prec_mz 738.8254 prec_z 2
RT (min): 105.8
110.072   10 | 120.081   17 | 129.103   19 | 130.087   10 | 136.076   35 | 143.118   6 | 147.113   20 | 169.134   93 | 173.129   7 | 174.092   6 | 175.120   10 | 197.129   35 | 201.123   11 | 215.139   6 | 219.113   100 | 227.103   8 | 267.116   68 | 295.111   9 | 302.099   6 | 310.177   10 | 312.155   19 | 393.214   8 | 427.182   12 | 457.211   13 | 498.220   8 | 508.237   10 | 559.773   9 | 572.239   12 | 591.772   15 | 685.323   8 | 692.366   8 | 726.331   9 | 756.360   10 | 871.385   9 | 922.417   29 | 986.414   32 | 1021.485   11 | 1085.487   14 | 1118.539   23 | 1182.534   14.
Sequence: YMPVDDALDM[Oxidation]YK (prob. 0.99)
Formula: C65H97N13O22S2
Precursor mass error: +3.4 ppm
Bonds covered: 10 of 11
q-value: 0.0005
From protein: Uncharacterized protein (C18B2.3, Q18074)
Protein positions: 173-184
Organism: Caenorhabditis elegans
Precursor neutral mass: 1475.636 Da
Order not shown by the fragments: Y1-M2
Assigned peaks: 147.11 -> y1, 310.18 -> y2, 457.21 -> y3, 572.24 -> y4, 685.32 -> y5, 756.36 -> y6, 871.39 -> y7, 986.41 -> y8, 1085.49 -> y9, 1182.53 -> y10, 591.77 -> y10++, 295.11 -> b2, 129.10 -> y1-H2O, 130.09 -> y1-NH3, 393.21 -> y3-CH4SO, 508.24 -> y4-CH4SO, 692.37 -> y6-CH4SO, 922.42 -> y8-CH4SO, 1021.49 -> y9-CH4SO, 1118.54 -> y10-CH4SO, 559.77 -> y10-CH4SO++, 267.12 -> a2, 302.10 -> internal-DDA, 312.16 -> internal-PVD, 427.18 -> internal-PVDD, 498.22 -> internal-PVDDA, 136.08 -> immonium Y

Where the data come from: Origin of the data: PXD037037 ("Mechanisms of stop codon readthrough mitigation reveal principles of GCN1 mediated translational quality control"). The study covers Caenorhabditis elegans and Homo sapiens. Digestion enzyme: trypsin. How were the spectra acquired? On Q Exactive HF, using HCD.